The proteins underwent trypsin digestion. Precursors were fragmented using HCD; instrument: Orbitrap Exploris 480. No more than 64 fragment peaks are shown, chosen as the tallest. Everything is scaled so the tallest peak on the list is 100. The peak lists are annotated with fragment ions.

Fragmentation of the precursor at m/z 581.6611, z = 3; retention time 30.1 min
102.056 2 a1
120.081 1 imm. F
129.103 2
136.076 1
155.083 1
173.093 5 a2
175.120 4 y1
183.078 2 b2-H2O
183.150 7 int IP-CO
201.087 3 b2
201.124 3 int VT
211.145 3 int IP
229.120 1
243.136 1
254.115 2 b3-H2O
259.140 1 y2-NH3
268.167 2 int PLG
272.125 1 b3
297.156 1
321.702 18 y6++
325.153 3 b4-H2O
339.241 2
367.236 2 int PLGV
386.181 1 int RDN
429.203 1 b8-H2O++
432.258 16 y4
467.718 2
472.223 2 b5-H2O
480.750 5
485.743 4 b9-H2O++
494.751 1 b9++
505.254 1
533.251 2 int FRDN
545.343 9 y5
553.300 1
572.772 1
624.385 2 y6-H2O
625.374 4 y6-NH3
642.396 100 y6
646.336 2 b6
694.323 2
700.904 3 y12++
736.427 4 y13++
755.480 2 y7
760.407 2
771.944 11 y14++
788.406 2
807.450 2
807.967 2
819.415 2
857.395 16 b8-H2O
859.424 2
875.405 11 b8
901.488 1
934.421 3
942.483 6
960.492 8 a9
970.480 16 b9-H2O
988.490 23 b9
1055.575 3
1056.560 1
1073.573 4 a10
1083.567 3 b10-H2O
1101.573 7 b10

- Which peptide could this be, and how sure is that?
  1. EAAAFRDNLIPLGVTR | 99%

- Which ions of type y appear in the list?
  y1, y4, y5, y6, y7, y12, y13 and y14.

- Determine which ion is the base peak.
  You are looking at y6 at m/z 642.396, which corresponds to the last 6 residues (PLGVTR), charge 1+.

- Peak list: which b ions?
  b2, b3, b6, b8, b9 and b10.

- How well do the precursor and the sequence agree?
  The error is +8.0 ppm relative to the theoretical m/z of 581.6564.